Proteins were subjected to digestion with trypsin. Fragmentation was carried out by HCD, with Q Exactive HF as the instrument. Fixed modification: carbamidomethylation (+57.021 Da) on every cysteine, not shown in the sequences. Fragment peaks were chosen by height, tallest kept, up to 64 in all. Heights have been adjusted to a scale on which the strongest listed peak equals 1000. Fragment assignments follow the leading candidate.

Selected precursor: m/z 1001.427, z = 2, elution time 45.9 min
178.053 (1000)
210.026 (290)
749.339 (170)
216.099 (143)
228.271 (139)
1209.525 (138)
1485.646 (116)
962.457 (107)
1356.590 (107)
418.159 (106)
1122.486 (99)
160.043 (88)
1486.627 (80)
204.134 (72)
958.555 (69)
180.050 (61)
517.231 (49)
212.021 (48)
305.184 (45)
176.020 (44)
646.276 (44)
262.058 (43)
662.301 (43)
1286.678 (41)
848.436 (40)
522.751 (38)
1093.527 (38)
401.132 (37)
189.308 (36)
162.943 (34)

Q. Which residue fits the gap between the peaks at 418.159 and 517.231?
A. For a gap of 99.072, the match is valine (V), with residue mass 99.068.

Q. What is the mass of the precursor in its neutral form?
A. By the relation M = (m/z − 1.00728) × 2, M is 2000.839 Da.

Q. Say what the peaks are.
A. y2+ at 204.134 | y3+ at 305.184 | y6+ at 662.301 | y7+ at 749.339 | y10+ at 962.457 | y11+ at 1122.486 | y12+ at 1209.525 | y13+ at 1356.590 | y14+ at 1485.646 | b2+ at 216.099 | b4+ at 418.159 | b5+ at 517.231 | b6+ at 646.276 | b4-NH3+ at 401.132

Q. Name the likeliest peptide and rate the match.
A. TNSDVEFSCGGVSNQDTGK [99%]

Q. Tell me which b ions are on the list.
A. b2, b4, b5 and b6.

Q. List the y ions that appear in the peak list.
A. y2, y3, y6, y7, y10, y11, y12, y13 and y14.

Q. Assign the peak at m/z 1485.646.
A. The signal at m/z 1485.646 is annotated y14+: the last 14 residues (EFSCGGVSNQDTGK), charge 1+.

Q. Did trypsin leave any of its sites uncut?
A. It has none.